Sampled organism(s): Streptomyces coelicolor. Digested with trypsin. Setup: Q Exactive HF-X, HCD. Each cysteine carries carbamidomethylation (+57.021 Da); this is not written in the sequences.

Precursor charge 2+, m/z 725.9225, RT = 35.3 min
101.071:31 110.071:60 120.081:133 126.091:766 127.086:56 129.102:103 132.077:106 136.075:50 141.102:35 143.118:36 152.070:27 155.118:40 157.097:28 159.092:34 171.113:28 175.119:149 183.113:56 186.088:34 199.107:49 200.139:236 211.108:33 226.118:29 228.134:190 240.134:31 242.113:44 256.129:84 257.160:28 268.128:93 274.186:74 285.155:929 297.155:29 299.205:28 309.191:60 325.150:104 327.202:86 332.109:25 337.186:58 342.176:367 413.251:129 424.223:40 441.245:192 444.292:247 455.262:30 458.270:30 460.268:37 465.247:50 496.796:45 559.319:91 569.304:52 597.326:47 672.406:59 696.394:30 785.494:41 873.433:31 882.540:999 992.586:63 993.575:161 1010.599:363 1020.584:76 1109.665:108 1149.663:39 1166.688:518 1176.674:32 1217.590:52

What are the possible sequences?
  NK[Acetyl]GVQPLLDAVVR [99%]

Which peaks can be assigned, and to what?
m/z 101.071: immonium Q
m/z 126.091: immonium K(ac)-NH3
m/z 129.102: internal-GV-CO
m/z 143.118: immonium K(ac)
m/z 157.097: internal-GV
m/z 171.113: internal-AV
m/z 175.119: y1
m/z 200.139: internal-K[Acetyl]G-CO
m/z 226.118: internal-QP
m/z 228.134: internal-K[Acetyl]G
m/z 257.160: a2
m/z 268.128: b2-NH3
m/z 274.186: y2
m/z 285.155: b2
m/z 325.150: b3-NH3
m/z 327.202: internal-K[Acetyl]GV
m/z 342.176: b3
m/z 413.251: a4
m/z 424.223: b4-NH3
m/z 441.245: b4
m/z 444.292: y4
m/z 455.262: internal-K[Acetyl]GVQ
m/z 496.796: y9-H2O^2
m/z 559.319: y5
m/z 569.304: b5
m/z 672.406: y6
m/z 785.494: y7
m/z 882.540: y8
m/z 992.586: y9-H2O
m/z 993.575: y9-NH3
m/z 1010.599: y9
m/z 1109.665: y10
m/z 1149.663: y11-NH3
m/z 1166.688: y11

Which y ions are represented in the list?
y1, y2, y4, y5, y6, y7, y8, y9, y10 and y11.

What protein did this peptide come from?
Elongation factor G 1 (fusA, P40173), residues 277 to 289.

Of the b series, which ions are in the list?
b2, b3, b4 and b5.

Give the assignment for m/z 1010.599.
m/z 1010.599 is y9: the last 9 residues (QPLLDAVVR), charge 1+.